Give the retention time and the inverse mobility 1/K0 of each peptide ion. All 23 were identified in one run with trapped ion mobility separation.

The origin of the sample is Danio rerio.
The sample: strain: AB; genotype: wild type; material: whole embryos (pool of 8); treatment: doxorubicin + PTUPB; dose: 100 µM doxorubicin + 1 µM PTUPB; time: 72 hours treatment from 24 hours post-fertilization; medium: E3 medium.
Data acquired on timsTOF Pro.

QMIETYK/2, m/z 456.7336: 25.4 min, 1/K0 0.811
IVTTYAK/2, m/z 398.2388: 22.1 min, 1/K0 0.729
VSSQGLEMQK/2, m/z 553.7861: 24.6 min, 1/K0 0.833
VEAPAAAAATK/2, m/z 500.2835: 22.4 min, 1/K0 0.800
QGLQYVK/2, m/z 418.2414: 25.6 min, 1/K0 0.756
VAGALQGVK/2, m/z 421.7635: 24.7 min, 1/K0 0.748
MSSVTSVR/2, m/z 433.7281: 22.6 min, 1/K0 0.763
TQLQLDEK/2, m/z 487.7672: 26.1 min, 1/K0 0.808
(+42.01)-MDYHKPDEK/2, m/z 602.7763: 22.4 min, 1/K0 0.875
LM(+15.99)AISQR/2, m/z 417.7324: 21.9 min, 1/K0 0.751
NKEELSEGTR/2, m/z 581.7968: 17.8 min, 1/K0 0.872
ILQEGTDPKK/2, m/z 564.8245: 20.0 min, 1/K0 0.858
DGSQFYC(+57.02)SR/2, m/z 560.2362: 24.6 min, 1/K0 0.824
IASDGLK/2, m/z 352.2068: 20.3 min, 1/K0 0.685
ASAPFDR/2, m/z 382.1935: 23.1 min, 1/K0 0.718
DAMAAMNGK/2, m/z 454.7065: 22.7 min, 1/K0 0.759
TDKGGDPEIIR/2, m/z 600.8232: 24.4 min, 1/K0 0.864
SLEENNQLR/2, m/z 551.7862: 23.2 min, 1/K0 0.828
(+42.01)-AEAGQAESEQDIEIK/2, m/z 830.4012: 37.5 min, 1/K0 1.083
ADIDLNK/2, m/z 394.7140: 23.8 min, 1/K0 0.711
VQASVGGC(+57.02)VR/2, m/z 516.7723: 22.7 min, 1/K0 0.805
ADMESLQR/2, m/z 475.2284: 23.8 min, 1/K0 0.780
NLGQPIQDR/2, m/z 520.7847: 25.0 min, 1/K0 0.810